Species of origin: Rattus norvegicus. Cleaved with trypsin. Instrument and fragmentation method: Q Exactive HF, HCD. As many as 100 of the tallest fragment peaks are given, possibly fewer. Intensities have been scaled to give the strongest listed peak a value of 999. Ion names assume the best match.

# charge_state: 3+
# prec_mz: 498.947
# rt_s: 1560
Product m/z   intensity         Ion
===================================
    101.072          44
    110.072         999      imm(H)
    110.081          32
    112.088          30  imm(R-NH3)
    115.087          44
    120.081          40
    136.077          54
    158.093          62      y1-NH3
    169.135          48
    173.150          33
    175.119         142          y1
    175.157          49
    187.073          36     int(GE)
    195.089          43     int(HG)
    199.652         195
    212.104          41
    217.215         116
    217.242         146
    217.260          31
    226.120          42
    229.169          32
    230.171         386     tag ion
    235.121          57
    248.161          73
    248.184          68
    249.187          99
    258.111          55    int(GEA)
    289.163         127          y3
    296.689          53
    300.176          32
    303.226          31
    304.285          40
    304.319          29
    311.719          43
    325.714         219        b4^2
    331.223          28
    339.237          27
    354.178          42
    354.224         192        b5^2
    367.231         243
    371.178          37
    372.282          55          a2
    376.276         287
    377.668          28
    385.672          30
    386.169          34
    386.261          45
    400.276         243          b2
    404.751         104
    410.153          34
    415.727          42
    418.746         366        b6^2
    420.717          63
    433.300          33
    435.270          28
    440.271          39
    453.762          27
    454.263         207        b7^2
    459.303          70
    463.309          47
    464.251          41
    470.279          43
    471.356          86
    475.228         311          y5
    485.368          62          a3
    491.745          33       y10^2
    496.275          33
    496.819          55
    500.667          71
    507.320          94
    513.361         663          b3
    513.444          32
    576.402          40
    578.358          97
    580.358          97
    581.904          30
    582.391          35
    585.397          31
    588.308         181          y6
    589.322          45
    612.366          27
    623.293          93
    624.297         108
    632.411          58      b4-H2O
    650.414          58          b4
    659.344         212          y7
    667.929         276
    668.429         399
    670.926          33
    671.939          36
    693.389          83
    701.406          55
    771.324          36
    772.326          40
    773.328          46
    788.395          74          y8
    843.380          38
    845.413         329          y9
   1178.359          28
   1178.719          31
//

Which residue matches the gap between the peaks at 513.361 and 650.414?
Subtraction gives 137.053, which matches the residue mass of histidine (H) (137.059).

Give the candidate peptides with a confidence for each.
(+229.16)-GLLHGEALGEGGR
Match probability: 99%

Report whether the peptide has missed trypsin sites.
Missed cleavages: none.